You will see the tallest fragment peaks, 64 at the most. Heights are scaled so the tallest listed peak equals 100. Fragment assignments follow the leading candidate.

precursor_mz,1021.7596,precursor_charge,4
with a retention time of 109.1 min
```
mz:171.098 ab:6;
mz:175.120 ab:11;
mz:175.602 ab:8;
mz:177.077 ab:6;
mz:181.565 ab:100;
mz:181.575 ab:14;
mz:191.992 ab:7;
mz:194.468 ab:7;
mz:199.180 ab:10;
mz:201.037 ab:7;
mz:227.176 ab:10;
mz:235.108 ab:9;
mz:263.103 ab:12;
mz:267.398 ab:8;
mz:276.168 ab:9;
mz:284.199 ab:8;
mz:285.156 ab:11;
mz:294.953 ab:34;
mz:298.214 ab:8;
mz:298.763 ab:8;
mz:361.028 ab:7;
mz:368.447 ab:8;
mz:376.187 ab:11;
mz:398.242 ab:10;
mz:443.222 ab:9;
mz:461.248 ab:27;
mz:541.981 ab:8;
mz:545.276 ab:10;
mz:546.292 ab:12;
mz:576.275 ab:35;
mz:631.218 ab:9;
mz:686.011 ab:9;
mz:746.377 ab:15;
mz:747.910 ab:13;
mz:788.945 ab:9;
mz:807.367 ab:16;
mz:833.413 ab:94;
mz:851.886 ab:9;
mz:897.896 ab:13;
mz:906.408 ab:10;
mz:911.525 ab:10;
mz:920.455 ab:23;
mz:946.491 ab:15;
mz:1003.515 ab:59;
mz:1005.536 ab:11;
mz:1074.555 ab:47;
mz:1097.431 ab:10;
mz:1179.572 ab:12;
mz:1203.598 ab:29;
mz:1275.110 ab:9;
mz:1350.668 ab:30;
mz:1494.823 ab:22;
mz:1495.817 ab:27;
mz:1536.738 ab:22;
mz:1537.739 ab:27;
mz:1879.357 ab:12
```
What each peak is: 175.120 is y1+ | 276.168 is y2+ | 461.248 is y4+ | 576.275 is y5+ | 746.377 is y6+ | 833.413 is y7+ | 946.491 is y8+ | 1003.515 is y9+ | 1074.555 is y10+ | 1203.598 is y11+ | 1350.668 is y12+ | 1536.738 is y14+ | 263.103 is b2+ | 376.187 is b3+ | 546.292 is b4+ | 807.367 is b6+ | 920.455 is b7+ | 1179.572 is b10+ | 906.408 is b16++ | 897.896 is b16-NH3++ | 235.108 is a2+ | 199.180 is IL-CO internal | 227.176 is IL internal | 284.199 is IK[Acetyl] internal | 285.156 is K[Acetyl]N internal | 298.214 is AIL internal | 398.242 is IK[Acetyl]N internal | 545.276 is IK[Acetyl]NM[Oxidation] internal | 1537.739 is y14+ iso1
Leading candidate: DFIK[Acetyl]NM[Oxidation]ITGTSQADC[Carbamidomethyl]AILIIAGGVGEFEAGISK[Acetyl]DGQTR, probability 90%
Molecular formula: C175H283N47O61S2; Theoretical neutral mass: 4082.9929 Da; Backbone bonds with an ion: 19 of 37; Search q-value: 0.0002; From protein: Elongation factor 1-alpha (TEF1, P02994); Residues: 97-134; Measured neutral mass: 4083.009 Da; Order not fixed by the main ion series: D1-F2, N5-M6, T8-T10, S11-A16, I17-V24, G25-E26, G35-Q36

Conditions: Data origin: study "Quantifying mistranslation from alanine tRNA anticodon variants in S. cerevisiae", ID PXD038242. This sample is of Saccharomyces cerevisiae origin. Experimental condition: material: cells; medium: medium lacking leucine and uracil. Peptides were produced with trypsin as the protease. The mass spectrometer used was Orbitrap Eclipse, with HCD as the fragmentation method.